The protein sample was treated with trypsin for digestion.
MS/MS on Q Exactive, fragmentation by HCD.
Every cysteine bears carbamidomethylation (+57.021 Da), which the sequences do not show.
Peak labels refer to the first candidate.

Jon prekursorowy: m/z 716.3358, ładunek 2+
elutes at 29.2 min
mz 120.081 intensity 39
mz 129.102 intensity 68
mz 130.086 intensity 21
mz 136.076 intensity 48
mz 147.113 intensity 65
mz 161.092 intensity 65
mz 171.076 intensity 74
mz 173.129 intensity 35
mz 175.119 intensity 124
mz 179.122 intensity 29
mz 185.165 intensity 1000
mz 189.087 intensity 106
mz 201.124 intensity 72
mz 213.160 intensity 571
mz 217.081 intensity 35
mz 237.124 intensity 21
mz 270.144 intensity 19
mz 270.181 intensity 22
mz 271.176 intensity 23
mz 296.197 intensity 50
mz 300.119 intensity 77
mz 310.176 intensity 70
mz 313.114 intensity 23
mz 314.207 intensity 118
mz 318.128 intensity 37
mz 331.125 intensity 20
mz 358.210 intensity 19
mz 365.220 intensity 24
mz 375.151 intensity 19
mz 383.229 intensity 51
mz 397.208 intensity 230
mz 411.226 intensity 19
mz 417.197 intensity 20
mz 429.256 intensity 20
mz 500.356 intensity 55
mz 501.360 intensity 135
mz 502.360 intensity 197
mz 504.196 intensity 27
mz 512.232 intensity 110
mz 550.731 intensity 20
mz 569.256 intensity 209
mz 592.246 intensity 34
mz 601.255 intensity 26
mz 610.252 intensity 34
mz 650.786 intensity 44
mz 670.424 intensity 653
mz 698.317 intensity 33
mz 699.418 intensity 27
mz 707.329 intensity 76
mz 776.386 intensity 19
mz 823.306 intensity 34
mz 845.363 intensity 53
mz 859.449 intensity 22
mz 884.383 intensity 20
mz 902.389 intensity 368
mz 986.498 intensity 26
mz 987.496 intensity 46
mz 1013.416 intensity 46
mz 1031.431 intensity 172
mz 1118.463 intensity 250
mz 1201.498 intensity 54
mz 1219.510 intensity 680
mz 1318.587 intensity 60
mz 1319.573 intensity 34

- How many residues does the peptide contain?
  13 residues.

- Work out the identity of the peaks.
  y1 +K	147.113
y2 +Y	310.176
y3 +S	397.208
y4 +N(+0.98)	512.232
y5 +G	569.256
y7 +EF	845.363
y8 +G	902.389
y9 +E	1031.431
y10 +S	1118.463
y11 +T	1219.510
y12 +V	1318.587
b2 +IV	213.160
b3 +T	314.207
y1-H2O	129.102
y1-NH3	130.086
y6-H2O	698.317
y8-H2O	884.383
y9-H2O	1013.416
y10-H2O²⁺	550.731
y11-H2O	1201.498
y11-H2O²⁺	601.255
y12-H2O²⁺	650.786
b3-H2O	296.197
b4-H2O	383.229
a2	185.165
precursor-H2O²⁺	707.329
internal TS-CO	161.092
internal TS-H2O	171.076
internal VT-CO	173.129
internal TS	189.087
internal VT	201.124
internal SE	217.081
internal TSE-H2O	300.119
internal TSE	318.128
internal TSEG	375.151
internal VTSE	417.197
F immonium	120.081
Y immonium	136.076

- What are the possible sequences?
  {"IVTSEGEFGN(+0.98)SYK": "confident, 99%"}